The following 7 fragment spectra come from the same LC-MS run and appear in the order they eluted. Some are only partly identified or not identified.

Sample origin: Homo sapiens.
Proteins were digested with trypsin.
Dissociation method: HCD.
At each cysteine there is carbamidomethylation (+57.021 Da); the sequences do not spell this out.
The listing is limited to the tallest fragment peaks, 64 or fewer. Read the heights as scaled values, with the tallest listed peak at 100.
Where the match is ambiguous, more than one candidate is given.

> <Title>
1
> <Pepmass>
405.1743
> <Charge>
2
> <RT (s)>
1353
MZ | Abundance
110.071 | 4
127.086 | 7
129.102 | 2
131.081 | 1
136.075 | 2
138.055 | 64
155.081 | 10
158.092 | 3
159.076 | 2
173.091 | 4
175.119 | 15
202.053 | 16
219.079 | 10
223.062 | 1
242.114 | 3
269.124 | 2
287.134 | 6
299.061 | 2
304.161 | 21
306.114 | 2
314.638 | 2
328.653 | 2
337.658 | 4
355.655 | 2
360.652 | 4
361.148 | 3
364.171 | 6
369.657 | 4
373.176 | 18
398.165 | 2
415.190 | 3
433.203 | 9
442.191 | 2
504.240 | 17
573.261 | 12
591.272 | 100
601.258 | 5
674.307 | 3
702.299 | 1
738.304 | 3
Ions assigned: 131.081 [SA-CO internal]; 155.081 [b2-CH4SO]; 158.092 [y1-NH3]; 159.076 [SA internal]; 175.119 [y1]; 219.079 [b2]; 242.114 [b3-CH4SO]; 287.134 [y2-NH3]; 304.161 [y2]; 306.114 [b3]; 337.658 [y6-CH4SO^2+]; 360.652 [y6-H2O^2+]; 361.148 [y6-NH3^2+]; 369.657 [y6^2+]; 373.176 [precursor-CH4SO^2+]; 415.190 [y3-H2O]; 433.203 [y3]; 442.191 [b5-CH4SO]; 504.240 [y4]; 573.261 [y5-H2O]; 591.272 [y5]; 674.307 [y6-CH4SO]; 738.304 [y6]
Call: AM(+15.99)SAEER
Match confidence: secure, 99%

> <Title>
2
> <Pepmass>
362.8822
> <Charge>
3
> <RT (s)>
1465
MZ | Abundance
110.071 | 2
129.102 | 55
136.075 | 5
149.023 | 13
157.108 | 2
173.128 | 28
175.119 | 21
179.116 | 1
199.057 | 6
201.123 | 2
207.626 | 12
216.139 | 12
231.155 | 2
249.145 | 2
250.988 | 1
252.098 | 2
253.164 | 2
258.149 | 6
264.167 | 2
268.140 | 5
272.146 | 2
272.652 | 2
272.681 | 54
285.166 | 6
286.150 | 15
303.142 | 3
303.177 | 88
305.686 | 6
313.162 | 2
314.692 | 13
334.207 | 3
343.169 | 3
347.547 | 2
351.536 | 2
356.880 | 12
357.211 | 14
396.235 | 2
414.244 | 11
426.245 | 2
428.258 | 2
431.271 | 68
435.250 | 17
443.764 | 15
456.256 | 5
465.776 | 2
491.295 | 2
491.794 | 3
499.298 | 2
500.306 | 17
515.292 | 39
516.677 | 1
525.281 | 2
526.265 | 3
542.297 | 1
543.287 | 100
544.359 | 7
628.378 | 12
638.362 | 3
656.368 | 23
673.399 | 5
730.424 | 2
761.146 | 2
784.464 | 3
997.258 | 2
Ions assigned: 157.108 [y1-H2O]; 173.128 [a2]; 175.119 [y1]; 179.116 [b3^2+]; 201.123 [b2]; 207.626 [b4^2+]; 216.139 [y3^2+]; 264.167 [y4-NH3^2+]; 272.146 [b5^2+]; 272.681 [y4^2+]; 285.166 [y2-H2O]; 286.150 [y2-NH3]; 303.177 [y2]; 343.169 [RGE internal]; 356.880 [precursor-H2O^3+]; 357.211 [precursor-NH3^3+]; 396.235 [b4-H2O]; 414.244 [b4]; 431.271 [y3]; 435.250 [y7-NH3^2+]; 443.764 [y7^2+]; 456.256 [LRGE internal]; 491.295 [y8-H2O^2+]; 491.794 [y8-NH3^2+]; 500.306 [y8^2+]; 515.292 [a5]; 525.281 [b5-H2O]; 526.265 [b5-NH3]; 543.287 [b5]; 544.359 [y4]; 628.378 [a6]; 638.362 [b6-H2O]; 656.368 [b6]; 673.399 [y5]; 730.424 [y6]; 784.464 [b7]
Call: SLRGELKQR
Match confidence: secure, 99%

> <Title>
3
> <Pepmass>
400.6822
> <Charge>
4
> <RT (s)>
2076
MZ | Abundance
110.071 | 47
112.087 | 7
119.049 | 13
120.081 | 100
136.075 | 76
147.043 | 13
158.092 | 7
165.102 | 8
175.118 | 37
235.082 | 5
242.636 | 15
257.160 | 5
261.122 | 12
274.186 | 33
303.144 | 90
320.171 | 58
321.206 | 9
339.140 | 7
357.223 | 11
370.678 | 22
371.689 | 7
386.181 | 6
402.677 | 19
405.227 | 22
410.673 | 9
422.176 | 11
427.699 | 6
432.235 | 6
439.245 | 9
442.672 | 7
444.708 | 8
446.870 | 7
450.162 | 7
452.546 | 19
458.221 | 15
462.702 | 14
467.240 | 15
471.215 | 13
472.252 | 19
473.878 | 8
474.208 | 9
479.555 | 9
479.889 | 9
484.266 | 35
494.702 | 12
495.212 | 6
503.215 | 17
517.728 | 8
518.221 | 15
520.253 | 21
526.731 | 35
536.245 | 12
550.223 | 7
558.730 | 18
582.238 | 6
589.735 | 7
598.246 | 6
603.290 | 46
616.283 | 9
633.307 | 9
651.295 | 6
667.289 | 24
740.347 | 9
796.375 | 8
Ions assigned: 110.071 [immonium H]; 112.087 [immonium R-NH3]; 120.081 [immonium F]; 136.075 [immonium Y]; 158.092 [y1-NH3]; 175.118 [y1]; 257.160 [y2-NH3]; 274.186 [y2]; 303.144 [b2-NH3]; 320.171 [b2]; 339.140 [SNH internal]; 370.678 [y6-CH4SO^2+]; 402.677 [y6^2+]; 405.227 [y3]; 432.235 [RFQ internal]; 439.245 [a3]; 467.240 [b3]; 471.215 [y8-CH4SO^2+]; 479.555 [y11^3+]; 479.889 [y11^3+ isotope]; 494.702 [y8-NH3^2+]; 503.215 [y8^2+]; 520.253 [y4]; 558.730 [y9-NH3^2+]; 589.735 [b9-NH3^2+]; 598.246 [b9^2+]; 603.290 [y5-CH4SO]; 667.289 [y5]; 740.347 [y6-CH4SO]; 796.375 [b6]
Call: YRFQSNHM(+15.99)DMVR
Match confidence: secure, 99%

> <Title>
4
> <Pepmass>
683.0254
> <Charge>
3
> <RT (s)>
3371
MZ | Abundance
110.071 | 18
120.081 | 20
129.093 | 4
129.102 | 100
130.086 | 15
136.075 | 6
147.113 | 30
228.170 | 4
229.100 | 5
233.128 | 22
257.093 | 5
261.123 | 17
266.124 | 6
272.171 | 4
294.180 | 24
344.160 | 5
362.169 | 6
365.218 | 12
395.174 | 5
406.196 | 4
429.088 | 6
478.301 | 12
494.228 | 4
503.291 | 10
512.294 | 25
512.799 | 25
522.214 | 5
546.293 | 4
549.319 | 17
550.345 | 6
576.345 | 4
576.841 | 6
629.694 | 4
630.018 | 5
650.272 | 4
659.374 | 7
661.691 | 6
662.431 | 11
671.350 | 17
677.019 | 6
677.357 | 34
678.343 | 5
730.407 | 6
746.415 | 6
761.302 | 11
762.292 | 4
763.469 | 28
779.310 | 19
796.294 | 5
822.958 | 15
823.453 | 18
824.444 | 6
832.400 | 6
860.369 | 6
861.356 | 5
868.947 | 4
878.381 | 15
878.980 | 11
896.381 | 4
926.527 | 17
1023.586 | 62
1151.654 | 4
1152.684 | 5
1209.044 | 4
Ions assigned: 110.071 [immonium H]; 120.081 [immonium F]; 129.102 [y1-H2O]; 130.086 [y1-NH3]; 136.075 [immonium Y]; 147.113 [y1]; 228.170 [VK internal]; 261.123 [b4-H2O^2+]; 266.124 [QH internal]; 294.180 [y2]; 344.160 [PYT-H2O internal]; 362.169 [PYT internal]; 365.218 [y3]; 478.301 [y4]; 503.291 [y9-H2O^2+]; 512.294 [y9^2+]; 512.799 [y9^2+ isotope]; 522.214 [b4-NH3]; 546.293 [PYTLA internal]; 576.345 [y10^2+]; 650.272 [b5-H2O]; 659.374 [PYTLAL internal]; 662.431 [y6]; 677.019 [precursor-H2O^3+]; 677.357 [precursor-NH3^3+]; 746.415 [y13-NH3^2+]; 763.469 [y7]; 779.310 [b6-H2O]; 823.453 [y14^2+]; 868.947 [b15-NH3^2+]; 878.381 [b7-H2O]; 878.980 [y15-NH3^2+]; 896.381 [b7]; 926.527 [y8]; 1023.586 [y9]
Call: CLQHQ(+0.98)EVKPYTLALAFK
Match confidence: uncertain, 60%
Other candidates: CLQ(+0.98)HQEVKPYTLALAFK [outside chance, 35%]
The doubt is over which residue is modified.

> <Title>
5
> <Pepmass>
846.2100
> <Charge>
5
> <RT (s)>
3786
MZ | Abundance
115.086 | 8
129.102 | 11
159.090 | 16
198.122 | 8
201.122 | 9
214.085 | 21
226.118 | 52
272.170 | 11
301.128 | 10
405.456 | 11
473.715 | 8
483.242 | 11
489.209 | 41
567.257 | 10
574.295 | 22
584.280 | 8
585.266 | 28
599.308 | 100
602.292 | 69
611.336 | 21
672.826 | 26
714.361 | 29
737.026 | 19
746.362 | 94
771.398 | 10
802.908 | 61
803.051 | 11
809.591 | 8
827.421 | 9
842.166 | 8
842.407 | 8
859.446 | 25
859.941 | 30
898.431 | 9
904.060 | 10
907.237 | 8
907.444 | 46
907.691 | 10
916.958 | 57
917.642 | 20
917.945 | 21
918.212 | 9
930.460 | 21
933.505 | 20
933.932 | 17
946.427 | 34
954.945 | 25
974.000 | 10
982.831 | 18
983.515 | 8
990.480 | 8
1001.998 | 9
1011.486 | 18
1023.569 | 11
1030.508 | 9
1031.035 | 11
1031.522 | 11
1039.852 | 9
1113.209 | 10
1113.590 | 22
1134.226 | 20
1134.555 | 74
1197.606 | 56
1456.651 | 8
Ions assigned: 159.090 [immonium W]; 198.122 [PQ-CO internal]; 201.122 [LS internal]; 226.118 [PQ internal]; 301.128 [WN internal]; 483.242 [y4]; 489.209 [b4]; 574.295 [a5]; 584.280 [b5-H2O]; 585.266 [b5-NH3]; 599.308 [y11^2+]; 602.292 [b5]; 611.336 [y5]; 672.826 [y12^2+]; 714.361 [y13-CH4SO^2+]; 746.362 [y13^2+]; 802.908 [y14^2+]; 859.446 [y15^2+]; 859.941 [y15^2+ isotope]; 916.958 [y16^2+]; 930.460 [y8]; 933.932 [b17^2+]; 990.480 [b18^2+]; 1039.852 [y29^3+]; 1134.226 [y32^3+]; 1134.555 [y32^3+ isotope]; 1197.606 [y11]
Call: TSWNIPQPGEGDVREEALSTGGLDLIFM(+15.99)PGLGFDKHGNR
Match confidence: probable, 90%

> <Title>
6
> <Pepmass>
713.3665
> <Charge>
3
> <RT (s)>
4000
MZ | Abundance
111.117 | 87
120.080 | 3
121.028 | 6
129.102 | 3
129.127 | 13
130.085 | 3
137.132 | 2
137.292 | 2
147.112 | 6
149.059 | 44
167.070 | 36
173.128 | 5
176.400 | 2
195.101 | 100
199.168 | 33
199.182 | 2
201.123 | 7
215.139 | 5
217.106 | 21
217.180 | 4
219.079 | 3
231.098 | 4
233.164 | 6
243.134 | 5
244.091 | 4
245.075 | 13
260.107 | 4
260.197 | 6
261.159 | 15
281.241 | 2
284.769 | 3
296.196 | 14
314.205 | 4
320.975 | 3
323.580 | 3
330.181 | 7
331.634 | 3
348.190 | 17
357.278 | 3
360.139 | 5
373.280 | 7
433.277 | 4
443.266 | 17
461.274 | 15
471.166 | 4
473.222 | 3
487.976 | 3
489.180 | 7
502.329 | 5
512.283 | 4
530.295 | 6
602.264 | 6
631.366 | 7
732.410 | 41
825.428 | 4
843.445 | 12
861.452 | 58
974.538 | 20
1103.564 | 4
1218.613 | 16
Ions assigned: 120.080 [immonium F]; 129.102 [y1-H2O]; 130.085 [y1-NH3]; 147.112 [y1]; 173.128 [a2]; 201.123 [b2]; 260.197 [y2]; 296.196 [b3-H2O]; 314.205 [b3]; 330.181 [SIF-H2O internal]; 348.190 [SIF internal]; 360.139 [ETE internal]; 373.280 [y3]; 433.277 [a4]; 443.266 [b4-H2O]; 461.274 [b4]; 473.222 [EIET internal]; 489.180 [ETEE internal]; 502.329 [y4]; 631.366 [y5]; 732.410 [y6]; 843.445 [y7-H2O]; 861.452 [y7]; 974.538 [y8]; 1103.564 [y9]; 1218.613 [y10]
Call: ISIFLSMQDEIETEEIIK
Match confidence: secure, 99%

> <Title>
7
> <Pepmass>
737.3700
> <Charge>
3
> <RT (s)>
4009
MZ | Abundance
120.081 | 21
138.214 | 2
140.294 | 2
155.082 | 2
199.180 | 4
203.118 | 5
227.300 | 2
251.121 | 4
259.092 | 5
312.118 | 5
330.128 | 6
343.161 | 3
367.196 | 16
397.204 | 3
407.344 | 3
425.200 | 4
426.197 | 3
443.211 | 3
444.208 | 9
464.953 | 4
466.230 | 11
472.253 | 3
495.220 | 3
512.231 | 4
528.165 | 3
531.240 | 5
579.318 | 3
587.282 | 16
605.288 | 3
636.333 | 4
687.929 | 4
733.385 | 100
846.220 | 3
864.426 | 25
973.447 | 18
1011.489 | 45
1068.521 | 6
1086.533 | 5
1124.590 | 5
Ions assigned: 120.081 [immonium F]; 155.082 [PG internal]; 259.092 [b2]; 312.118 [b3-H2O]; 330.128 [b3]; 343.161 [GGLD internal]; 367.196 [y7^2+]; 425.200 [b4-H2O]; 443.211 [b4]; 466.230 [y4]; 472.253 [PGLGF internal]; 512.231 [b5-H2O]; 579.318 [y5]; 587.282 [PGLGFD internal]; 636.333 [y6]; 733.385 [y7]; 864.426 [y8]; 973.447 [b10]; 1011.489 [y9]; 1068.521 [b11-H2O]; 1086.533 [b11]; 1124.590 [y10]
Call: EEALSTGGLDLIFMPGLGFDK
Match confidence: secure, 99%